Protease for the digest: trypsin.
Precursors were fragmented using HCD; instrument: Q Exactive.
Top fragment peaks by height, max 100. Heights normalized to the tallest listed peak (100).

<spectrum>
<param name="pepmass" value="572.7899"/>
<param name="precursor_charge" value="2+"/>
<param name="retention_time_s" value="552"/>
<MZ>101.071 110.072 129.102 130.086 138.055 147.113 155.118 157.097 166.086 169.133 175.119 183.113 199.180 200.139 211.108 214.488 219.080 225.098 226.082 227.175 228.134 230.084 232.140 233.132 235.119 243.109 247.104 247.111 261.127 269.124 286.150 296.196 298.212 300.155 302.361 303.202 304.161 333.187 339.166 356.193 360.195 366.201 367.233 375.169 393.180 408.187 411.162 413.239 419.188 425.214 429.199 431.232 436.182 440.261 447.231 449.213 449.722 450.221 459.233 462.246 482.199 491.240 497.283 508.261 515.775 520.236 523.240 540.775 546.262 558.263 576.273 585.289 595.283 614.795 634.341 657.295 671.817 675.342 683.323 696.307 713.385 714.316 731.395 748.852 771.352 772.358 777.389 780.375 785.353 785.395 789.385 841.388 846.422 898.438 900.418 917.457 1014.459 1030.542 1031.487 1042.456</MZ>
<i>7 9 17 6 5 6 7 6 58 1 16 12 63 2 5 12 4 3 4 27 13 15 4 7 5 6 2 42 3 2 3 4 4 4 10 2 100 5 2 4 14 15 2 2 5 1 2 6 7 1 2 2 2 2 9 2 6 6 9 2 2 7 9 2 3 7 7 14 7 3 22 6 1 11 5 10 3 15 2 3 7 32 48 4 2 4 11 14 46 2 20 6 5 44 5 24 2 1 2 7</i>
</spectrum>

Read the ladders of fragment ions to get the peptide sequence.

The precursor has m/z 572.7899 and charge 2+, which gives a neutral mass of 1143.565 Da.

y series from the C-terminal end, starting value H2O + H+ (19.018):
y1 175.119: +156.101 = R
y2 232.140: +57.021 = G
y3 333.187: +101.047 = T
y4 447.231: +114.044 = N
y5 576.273: +129.042 = E
y6 675.342: +99.069 = V
y7 789.385: +114.043 = N
y9 1031.487: +242.102 = tentatively N + Q, order unknown
Step from the final y ion to the whole peptide (MH+): 113.09 = L/I

b ions: N-terminus first, starting mass one proton (1.007):
b2 228.134: +227.127 = tentatively A + R, or L/I + N, or Q + V, order unknown
b3 356.193: +128.059 = Q

b 228.134 plus y 1031.487 differs from the neutral mass plus two protons by 114.04 = N

Peptide: LNQNVENTGR | calculated mass: 1143.563 Da. The mass differences alone cannot distinguish L from I.

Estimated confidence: 99%
Peak annotations:
576.27  y5
789.39  y7
175.12  y1
675.34  y6
228.13  b2
447.23  y4
101.07  immonium Q
450.22  y8-H2O^2+
900.42  y8-NH3
211.11  b2-NH3
333.19  y3
232.14  y2
356.19  b3
772.36  y7-NH3
558.26  y5-H2O
339.17  b3-NH3
200.14  a2
1031.49  y9
1014.46  y9-NH3
Probably mixed in: VM(+15.99)IAGHTDER/2 at m/z 572.77, with b2 247.11, y2 304.16, b3 360.20, y3 419.19, b4 431.23, y4 520.24, y5 657.30, y6 714.32, y7 785.35, b8 841.39, y8 898.44